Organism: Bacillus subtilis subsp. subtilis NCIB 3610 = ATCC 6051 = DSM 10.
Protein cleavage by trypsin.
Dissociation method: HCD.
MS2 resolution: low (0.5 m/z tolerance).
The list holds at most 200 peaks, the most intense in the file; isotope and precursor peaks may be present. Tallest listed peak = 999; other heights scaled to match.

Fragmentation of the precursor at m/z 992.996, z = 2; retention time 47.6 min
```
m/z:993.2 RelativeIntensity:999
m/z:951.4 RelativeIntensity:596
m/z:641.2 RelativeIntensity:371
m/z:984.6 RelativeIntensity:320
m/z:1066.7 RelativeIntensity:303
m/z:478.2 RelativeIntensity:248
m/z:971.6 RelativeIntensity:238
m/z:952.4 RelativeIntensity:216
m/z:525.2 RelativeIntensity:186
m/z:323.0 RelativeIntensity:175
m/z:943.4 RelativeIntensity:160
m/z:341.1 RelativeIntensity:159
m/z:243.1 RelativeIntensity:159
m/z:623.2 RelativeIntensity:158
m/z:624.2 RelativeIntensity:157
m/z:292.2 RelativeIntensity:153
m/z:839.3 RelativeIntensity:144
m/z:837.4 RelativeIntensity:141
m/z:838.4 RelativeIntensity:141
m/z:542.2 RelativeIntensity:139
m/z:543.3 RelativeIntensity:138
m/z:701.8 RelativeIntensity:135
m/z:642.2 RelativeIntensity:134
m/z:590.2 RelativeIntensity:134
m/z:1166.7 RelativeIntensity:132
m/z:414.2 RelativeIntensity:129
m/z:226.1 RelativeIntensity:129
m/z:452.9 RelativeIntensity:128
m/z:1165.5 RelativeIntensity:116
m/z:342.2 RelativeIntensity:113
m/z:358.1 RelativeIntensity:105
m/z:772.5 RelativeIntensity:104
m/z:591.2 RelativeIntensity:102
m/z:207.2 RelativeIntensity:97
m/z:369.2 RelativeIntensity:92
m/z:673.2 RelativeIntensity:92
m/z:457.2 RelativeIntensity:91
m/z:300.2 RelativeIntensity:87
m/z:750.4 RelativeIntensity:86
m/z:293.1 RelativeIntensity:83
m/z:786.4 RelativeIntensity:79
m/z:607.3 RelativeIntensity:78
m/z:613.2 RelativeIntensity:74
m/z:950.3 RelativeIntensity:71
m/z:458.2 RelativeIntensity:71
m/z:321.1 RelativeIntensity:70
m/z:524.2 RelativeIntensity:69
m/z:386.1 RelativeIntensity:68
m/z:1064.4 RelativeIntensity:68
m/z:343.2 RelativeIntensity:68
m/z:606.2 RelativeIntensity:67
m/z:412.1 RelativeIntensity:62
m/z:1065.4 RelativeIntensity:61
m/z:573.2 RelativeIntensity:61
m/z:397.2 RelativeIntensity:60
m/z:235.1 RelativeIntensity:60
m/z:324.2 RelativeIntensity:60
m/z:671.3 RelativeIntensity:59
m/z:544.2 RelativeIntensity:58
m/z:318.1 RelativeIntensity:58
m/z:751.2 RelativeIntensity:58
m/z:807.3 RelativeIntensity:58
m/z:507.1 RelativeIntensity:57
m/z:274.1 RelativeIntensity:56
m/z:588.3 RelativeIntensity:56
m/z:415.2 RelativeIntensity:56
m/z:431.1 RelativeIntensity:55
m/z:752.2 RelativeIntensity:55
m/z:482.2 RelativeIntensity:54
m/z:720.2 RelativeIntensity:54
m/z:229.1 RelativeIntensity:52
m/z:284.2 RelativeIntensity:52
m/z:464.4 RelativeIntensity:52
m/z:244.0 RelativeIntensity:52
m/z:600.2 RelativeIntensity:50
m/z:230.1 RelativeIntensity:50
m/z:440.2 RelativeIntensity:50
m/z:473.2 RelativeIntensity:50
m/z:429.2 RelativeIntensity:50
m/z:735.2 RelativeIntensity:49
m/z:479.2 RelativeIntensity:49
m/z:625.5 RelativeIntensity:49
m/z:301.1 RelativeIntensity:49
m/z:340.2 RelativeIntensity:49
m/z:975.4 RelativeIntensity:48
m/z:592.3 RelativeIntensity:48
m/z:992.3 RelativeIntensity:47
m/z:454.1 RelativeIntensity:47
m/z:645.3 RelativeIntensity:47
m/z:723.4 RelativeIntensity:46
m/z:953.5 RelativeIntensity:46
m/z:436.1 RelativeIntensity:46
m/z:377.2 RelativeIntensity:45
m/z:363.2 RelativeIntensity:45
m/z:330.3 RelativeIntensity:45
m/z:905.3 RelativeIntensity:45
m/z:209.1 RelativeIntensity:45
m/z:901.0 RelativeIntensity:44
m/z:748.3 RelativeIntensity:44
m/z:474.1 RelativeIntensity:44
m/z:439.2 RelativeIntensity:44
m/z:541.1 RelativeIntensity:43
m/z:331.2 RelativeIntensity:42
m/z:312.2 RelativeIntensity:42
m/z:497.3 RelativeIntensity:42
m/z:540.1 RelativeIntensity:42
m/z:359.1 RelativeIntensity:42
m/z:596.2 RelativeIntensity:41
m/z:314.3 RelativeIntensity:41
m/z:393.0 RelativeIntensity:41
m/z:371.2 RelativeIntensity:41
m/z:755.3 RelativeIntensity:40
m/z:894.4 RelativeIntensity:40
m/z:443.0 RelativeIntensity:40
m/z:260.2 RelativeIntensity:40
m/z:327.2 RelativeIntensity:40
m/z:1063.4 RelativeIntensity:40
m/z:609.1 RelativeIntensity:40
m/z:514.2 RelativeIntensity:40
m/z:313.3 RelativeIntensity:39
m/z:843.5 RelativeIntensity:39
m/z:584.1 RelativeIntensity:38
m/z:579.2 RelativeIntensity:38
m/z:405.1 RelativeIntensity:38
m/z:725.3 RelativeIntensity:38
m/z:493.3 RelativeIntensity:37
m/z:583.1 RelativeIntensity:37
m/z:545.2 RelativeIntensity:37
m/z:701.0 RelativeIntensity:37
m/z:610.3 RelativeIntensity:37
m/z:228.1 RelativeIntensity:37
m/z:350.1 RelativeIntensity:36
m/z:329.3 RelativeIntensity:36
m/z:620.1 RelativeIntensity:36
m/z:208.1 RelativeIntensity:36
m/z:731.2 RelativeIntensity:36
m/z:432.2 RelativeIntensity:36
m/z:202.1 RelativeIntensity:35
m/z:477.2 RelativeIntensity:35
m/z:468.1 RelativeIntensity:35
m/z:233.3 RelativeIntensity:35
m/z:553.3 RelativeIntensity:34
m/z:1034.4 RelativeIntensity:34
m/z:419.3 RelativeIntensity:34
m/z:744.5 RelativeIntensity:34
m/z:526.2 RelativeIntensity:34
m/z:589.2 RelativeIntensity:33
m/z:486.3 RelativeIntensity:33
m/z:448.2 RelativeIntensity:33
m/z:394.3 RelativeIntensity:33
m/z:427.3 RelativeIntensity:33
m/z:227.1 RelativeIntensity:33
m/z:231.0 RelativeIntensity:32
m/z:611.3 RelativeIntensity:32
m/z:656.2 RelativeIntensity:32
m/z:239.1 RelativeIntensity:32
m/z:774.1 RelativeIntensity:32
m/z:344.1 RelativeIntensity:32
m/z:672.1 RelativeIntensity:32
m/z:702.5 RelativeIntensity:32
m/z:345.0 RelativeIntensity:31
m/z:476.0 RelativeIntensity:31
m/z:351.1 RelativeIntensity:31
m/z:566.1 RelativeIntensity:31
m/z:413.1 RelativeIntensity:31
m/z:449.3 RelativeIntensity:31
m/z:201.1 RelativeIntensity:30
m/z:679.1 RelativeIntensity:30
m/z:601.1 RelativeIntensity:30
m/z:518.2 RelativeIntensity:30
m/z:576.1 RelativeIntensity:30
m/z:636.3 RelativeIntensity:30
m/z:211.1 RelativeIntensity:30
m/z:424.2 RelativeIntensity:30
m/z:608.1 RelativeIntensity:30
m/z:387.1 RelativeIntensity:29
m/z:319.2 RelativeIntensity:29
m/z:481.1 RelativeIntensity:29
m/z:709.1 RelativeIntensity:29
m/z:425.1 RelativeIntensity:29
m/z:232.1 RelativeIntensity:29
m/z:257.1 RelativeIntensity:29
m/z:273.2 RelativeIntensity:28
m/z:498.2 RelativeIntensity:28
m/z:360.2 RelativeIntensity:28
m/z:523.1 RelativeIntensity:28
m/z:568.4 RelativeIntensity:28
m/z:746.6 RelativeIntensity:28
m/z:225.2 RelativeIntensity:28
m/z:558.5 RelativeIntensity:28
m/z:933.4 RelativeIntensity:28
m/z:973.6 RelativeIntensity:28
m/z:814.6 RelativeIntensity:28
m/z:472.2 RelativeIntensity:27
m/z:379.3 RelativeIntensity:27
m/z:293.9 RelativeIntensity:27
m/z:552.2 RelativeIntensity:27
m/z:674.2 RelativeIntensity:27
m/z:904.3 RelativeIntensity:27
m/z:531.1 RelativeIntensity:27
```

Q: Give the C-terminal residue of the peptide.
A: It is arginine (R).

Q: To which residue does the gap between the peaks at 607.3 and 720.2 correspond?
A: The gap equals 112.9 and corresponds to leucine or isoleucine (L/I), which has a residue mass of 113.1.

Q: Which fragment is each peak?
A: 274.1 [y2 +VR]; 478.2 [y4 +GF]; 607.3 [y5 +E]; 720.2 [y6 +I]; 807.3 [y7 +S]; 894.4 [y8 +S]; 951.4 [y9 +G]; 786.4 [y14^2+]; 300.2 [b3 +ALD]; 414.2 [b4 +N]; 542.2 [b5 +K]; 641.2 [b6 +V]; 772.5 [b7 +M]; 1034.4 [b9 +FD]; 933.4 [y9-18]; 397.2 [b4-17]; 524.2 [b5-18]; 525.2 [b5-17]; 479.2 [y4 isotope]; 526.2 [b5-17 isotope]; 608.1 [y5 isotope]; 642.2 [b6 isotope]; 952.4 [y9 isotope]

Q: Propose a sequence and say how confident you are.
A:
1. ALDNKVMFDGSSIEGFVR 99%